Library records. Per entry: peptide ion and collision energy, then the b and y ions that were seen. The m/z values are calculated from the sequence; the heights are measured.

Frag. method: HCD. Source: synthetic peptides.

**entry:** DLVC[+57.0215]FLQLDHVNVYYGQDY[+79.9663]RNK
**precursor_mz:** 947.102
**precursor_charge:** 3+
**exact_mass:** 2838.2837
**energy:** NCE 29
|m/z|相対強度|帰属|
|-----|-----|-----|
|147.113|2|y1|
|229.118|100|b2|
|261.156|1|y2|
|328.187|35|b3|
|330.647|2|y4++|
|388.160|1|y5++|
|417.257|1|y3|
|452.190|2|y6++|
|480.700|9|y7++|
|488.217|11|b4|
|562.232|12|y8++|
|621.303|1|b10++|
|635.286|10|b5|
|643.764|13|y9++|
|660.286|21|y4|
|670.837|1|b11++|
|693.298|3|y10++|
|727.858|5|b12++|
|748.370|6|b6|
|750.319|4|y11++|
|775.313|8|y5|
|777.393|7|b13++|
|799.854|6|y12++|
|868.383|22|y13++|
|876.428|3|b7|
|903.372|2|y6|
|925.897|14|y14++|
|960.393|32|y7|
|982.439|23|y15++|
|1046.468|10|y16++|
|1103.010|28|y17++|
|1123.457|22|y8|
|1176.544|32|y18++|
|1241.598|1|b10|
|1256.559|33|y19++|
|1286.520|17|y9|
|1306.094|10|y20++|
|1340.667|2|b11|
|1385.589|4|y10|
|1454.710|3|b12|
|1499.631|6|y11|
|1553.778|2|b13|
|1598.700|2|y12|
|1716.841|1|b14|

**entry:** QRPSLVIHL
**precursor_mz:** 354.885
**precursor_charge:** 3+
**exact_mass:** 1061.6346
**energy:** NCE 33
|m/z|相対強度|帰属|
|-----|-----|-----|
|132.102|3|y1|
|235.130|3|b4++|
|269.161|100|y2|
|285.167|16|b2|
|382.245|22|y3|
|469.252|28|b4|
|481.313|12|y4|
|582.336|10|b5|
|594.397|2|y5|
|681.404|4|b6|

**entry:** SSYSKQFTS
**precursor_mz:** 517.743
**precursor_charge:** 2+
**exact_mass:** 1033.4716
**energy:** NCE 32
|m/z|相対強度|帰属|
|-----|-----|-----|
|106.050|78|y1|
|175.071|72|b2|
|207.098|47|y2|
|338.135|8|b3|
|341.164|5|b6++|
|425.167|10|b4|
|465.222|13|b8++|
|482.225|12|y4|
|553.262|6|b5|
|610.320|35|y5|
|681.320|52|b6|
|697.352|100|y6|
|828.389|45|b7|
|860.415|40|y7|
|929.436|10|b8|

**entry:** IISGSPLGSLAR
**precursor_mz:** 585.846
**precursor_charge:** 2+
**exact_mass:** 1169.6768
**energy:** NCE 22
|m/z|相対強度|帰属|
|-----|-----|-----|
|175.119|2|y1|
|227.175|75|b2|
|246.156|1|y2|
|314.207|9|b3|
|357.219|6|y7++|
|359.240|1|y3|
|371.229|2|b4|
|400.735|2|y8++|
|446.272|1|y4|
|458.261|16|b5|
|472.762|12|y10++|
|503.294|5|y5|
|529.304|11|y11++|
|616.378|1|y6|
|668.398|2|b7|
|713.430|40|y7|
|800.462|5|y8|
|857.484|10|y9|
|944.516|100|y10|
|1057.600|3|y11|

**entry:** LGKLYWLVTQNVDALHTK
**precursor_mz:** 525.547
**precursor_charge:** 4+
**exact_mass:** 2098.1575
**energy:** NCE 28
|m/z|相対強度|帰属|
|-----|-----|-----|
|147.113|7|y1|
|171.113|7|b2|
|248.160|12|y2|
|285.174|5|y5++|
|299.208|7|b3|
|342.687|4|y6++|
|376.200|6|y10+++|
|381.221|19|b6++|
|385.219|18|y3|
|392.222|6|y7++|
|409.223|5|y11+++|
|412.292|7|b4|
|437.763|19|b7++|
|446.917|3|y12+++|
|449.243|9|y8++|
|487.297|4|b8++|
|498.303|12|y4|
|513.272|22|y9++|
|537.821|4|b9++|
|563.796|90|y10++|
|569.341|28|y5|
|575.355|22|b5|
|601.850|5|b10++|
|613.330|58|y11++|
|658.872|9|b11++|
|662.698|9|y17+++|
|669.872|16|y12++|
|684.367|100|y6|
|761.434|67|b6|
|783.436|22|y7|
|874.519|55|b7|
|897.479|40|y8|
|973.587|13|b8|
|1025.537|7|y9|
|1126.585|7|y10|